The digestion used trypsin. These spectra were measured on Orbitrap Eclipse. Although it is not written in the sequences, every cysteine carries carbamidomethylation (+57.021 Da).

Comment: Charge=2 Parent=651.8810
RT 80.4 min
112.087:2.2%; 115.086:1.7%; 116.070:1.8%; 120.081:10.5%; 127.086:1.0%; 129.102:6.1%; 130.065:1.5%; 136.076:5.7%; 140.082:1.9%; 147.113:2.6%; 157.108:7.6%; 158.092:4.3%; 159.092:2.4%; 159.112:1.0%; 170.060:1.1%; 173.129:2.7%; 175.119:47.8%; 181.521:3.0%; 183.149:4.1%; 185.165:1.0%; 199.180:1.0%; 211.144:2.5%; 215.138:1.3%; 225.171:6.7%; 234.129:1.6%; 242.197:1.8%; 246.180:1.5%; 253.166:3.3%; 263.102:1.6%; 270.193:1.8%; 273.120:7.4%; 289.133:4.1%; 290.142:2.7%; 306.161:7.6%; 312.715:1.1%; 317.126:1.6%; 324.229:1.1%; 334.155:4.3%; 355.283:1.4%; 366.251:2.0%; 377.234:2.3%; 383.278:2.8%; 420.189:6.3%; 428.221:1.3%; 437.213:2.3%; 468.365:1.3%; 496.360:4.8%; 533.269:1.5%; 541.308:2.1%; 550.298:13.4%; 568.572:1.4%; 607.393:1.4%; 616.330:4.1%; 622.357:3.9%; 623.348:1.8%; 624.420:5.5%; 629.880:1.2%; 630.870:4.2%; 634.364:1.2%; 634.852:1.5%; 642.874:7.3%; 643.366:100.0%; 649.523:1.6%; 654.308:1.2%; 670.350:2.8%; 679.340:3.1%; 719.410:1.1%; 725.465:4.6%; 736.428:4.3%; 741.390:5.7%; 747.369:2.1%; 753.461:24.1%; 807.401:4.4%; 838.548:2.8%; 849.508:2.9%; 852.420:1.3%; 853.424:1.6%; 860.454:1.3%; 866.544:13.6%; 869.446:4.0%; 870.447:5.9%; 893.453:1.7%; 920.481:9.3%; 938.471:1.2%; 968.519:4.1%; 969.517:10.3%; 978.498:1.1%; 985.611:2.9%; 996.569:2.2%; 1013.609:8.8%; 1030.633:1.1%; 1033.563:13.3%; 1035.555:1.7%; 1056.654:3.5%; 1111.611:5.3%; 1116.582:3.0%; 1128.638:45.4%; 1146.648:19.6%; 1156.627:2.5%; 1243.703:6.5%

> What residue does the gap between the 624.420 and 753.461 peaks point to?
gap=129.041; residue=glutamate (E); residue mass=129.043

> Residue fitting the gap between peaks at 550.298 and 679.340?
The match is glutamate (E): gap 129.042, residue mass 129.043.

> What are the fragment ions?
y1 (175.119), y2 (290.142), y3 (437.213), y4 (550.298), y5 (679.340), y6 (807.401), y7 (920.481), y8 (1033.563), y9 (1146.648), b2 (270.193), b3 (383.278), b4 (496.360), b5 (624.420), b5++ (312.715), b6 (753.461), b6++ (377.234), b7 (866.544), b8 (1013.609), b9 (1128.638), y1-H2O (157.108), y1-NH3 (158.092), y2-NH3 (273.120), y3-NH3 (420.189), y4-NH3 (533.269), b2-NH3 (253.166), b3-NH3 (366.251), b5-NH3 (607.393), b6-NH3 (736.428), b7-NH3 (849.508), b9-NH3 (1111.611), a2 (242.197), a3 (355.283), a4 (468.365), a6 (725.465), a7 (838.548), precursor-H2O++ (642.874), precursor-NH3++ (643.366), internal FD (263.102), R-NH3 immonium (112.087), F immonium (120.081)

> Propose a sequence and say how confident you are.
RIILQELFDR
Conf.: 99%

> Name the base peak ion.
The peak at m/z 643.366 is assigned to precursor-NH3++, which represents the whole peptide after loss of ammonia.